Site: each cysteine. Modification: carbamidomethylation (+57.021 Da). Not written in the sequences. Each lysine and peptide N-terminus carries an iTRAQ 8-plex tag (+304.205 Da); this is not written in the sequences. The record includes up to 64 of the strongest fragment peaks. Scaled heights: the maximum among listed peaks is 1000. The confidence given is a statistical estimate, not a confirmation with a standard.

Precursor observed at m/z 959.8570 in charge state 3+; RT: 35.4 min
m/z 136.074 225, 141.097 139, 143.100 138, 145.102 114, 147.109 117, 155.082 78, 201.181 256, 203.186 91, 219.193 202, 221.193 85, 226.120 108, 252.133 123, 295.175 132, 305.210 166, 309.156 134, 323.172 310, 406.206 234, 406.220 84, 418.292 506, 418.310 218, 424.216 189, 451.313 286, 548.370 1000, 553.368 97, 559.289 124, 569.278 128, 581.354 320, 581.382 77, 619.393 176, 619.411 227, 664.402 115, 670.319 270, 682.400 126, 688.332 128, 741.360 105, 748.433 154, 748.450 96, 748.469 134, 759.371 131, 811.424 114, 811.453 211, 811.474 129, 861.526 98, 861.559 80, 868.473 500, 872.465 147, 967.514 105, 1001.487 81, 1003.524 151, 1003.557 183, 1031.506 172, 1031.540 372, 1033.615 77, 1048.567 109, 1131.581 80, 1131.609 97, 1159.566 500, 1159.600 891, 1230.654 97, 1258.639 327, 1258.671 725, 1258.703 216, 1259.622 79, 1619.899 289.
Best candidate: LYTEGYQVPPGATYTAIEAPK - 99%
Chemical formula: C119[13C]14H205N29[15N]2O39
Mass error: +2.4 ppm
Matched intensity: 54%
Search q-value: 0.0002
Protein match: NADH dehydrogenase [ubiquinone] iron-sulfur protein 2, mitochondrial (NDUFS2, A0ABI7XYQ6)
Organism: Felis catus
Precursor neutral mass: 2876.549 Da
Residues whose order the peaks leave open: P9-Y14, T15-A16
Ion assignments:
548.370: y2
1159.600: b7
1258.671: b8
418.292: b1
868.473: b5
1031.540: b6
581.354: b2
323.172: PPGA internal
1619.899: y13
451.313: y1
619.411: y3
136.074: Imm-Y
811.453: b4
424.216: PPGAT internal
682.400: b3
252.133: PPG internal
664.402: b3-H2O
226.120: PGA internal
861.526: y5
553.368: a2
1230.654: y20 2+
748.450: y4
155.082: PG internal
1033.615: y7

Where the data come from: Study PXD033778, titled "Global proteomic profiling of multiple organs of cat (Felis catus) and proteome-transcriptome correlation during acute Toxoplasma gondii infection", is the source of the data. Origin (species): Felis catus. Sample details: time: 7 days post-infection. Protease for the digest: trypsin. Spectra from TripleTOF 5600.